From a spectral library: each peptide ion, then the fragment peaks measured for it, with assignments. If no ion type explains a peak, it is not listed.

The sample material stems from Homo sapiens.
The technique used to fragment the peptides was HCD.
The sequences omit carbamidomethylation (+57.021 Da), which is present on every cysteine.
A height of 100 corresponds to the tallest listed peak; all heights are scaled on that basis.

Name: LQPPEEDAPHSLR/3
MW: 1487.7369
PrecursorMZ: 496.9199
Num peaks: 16
110.072 13 imm. H
175.119 12 y1+
225.124 8 b2-NH3+
242.151 20 b2+
288.203 3 y2+
384.188 10 y10+++
416.539 39 y11+++
471.171 3 int PEED
568.226 7 int PPEED
575.777 32 y10++
609.347 13 y5+
624.307 100 y11++
680.385 14 y6+
924.457 9 y8+
1053.494 10 y9+
1150.559 10 y10+
P(correct): 99%

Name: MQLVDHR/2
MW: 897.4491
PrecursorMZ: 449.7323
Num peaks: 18
110.072 8 imm. H
157.109 2 y1-H2O+
158.092 1 y1-NH3+
175.120 33 y1+
185.166 5 int LV-CO
213.160 1 int LV
243.081 11 b2-NH3+
260.107 27 b2+
294.168 7 y2-H2O+
312.179 100 y2+
373.192 5 b3+
375.205 2 y6-H2O++
375.702 2 y6-NH3++
427.205 5 y3+
526.276 9 y4+
621.344 2 y5-H2O+
639.360 33 y5+
767.421 6 y6+
P(correct): 99%

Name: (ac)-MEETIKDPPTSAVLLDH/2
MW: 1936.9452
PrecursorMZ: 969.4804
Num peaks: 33
110.071 14 imm. H
146.063 3 a1+
156.077 54 y1+
174.059 4 b1+
241.082 2 int EE-H2O
242.186 4 int IK
253.092 5 y2-H2O+
259.093 12 int EE
271.103 41 y2+
303.100 19 b2+
384.188 19 y3+
432.145 21 b3+
454.229 3 int PPTSA
458.262 4 int TIKD
497.270 24 y4+
505.195 3 a4+
515.179 63 b4-H2O+
525.286 5 y10++
533.191 37 b4+
553.298 4 int PPTSAV
596.342 6 y5+
628.263 23 b5-H2O+
662.806 14 b12-H2O++
753.910 5 y14++
889.391 64 b7+
960.470 4 precursor-H2O++
1031.557 6 y10-H2O+
1049.563 100 y10+
1164.588 16 y11+
1292.682 14 y12+
1342.604 4 b12+
1667.870 4 b15+
1782.881 12 b16+
P(correct): 99%

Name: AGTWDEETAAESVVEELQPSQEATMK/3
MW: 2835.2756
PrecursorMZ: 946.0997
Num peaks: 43
147.113 3 y1+
159.092 3 imm. W
201.124 3 int VE-CO
229.119 10 int VE
241.081 3 int EE-H2O
242.150 5 int LQ
259.092 9 int EE
278.153 3 y2+
358.161 9 int VEE
372.174 1 int EEL
379.200 4 y3+
415.220 1 int ESVV
442.194 2 int PSQE
446.214 11 y8++
450.239 6 y4+
501.239 5 y9-H2O++
531.219 1 b5+
579.281 5 y5+
614.274 4 int PSQEAT
642.249 2 b6-H2O+
771.294 3 b7-H2O+
789.304 3 b7+
794.374 6 y7+
872.344 3 b8-H2O+
873.407 3 y8-H2O+
890.353 3 b8+
891.423 100 y8+
943.379 6 b9-H2O+
961.388 7 b9+
1001.476 4 y9-H2O+
1002.459 19 y9-NH3+
1014.417 5 b10-H2O+
1019.481 14 y9+
1032.430 4 b10+
1132.568 8 y10+
1143.459 3 b11-H2O+
1161.470 6 b11+
1230.499 10 b12-H2O+
1248.508 4 b12+
1261.610 4 y11+
1347.565 3 b13+
1390.651 5 y12+
1489.705 2 y13+
P(correct): 99%

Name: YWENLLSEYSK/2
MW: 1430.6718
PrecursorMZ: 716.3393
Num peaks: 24
129.102 56 y1-H2O+
130.086 9 y1-NH3+
136.075 100 imm. Y
147.112 27 y1+
159.091 39 imm. W
173.128 6 int LS-CO
183.112 6 int LS-H2O
200.138 7 int NL-CO
201.123 22 int LS
217.081 5 int SE
228.133 6 int NL
234.145 4 y2+
251.103 6 int YS
316.128 7 int WE
322.153 56 a2+
350.149 31 b2+
397.206 30 y3+
467.178 6 int SEYS
526.248 9 y4+
613.281 40 y5+
726.365 32 y6+
953.494 30 y8+
1064.524 8 y9-H2O+
1082.531 40 y9+
P(correct): 99%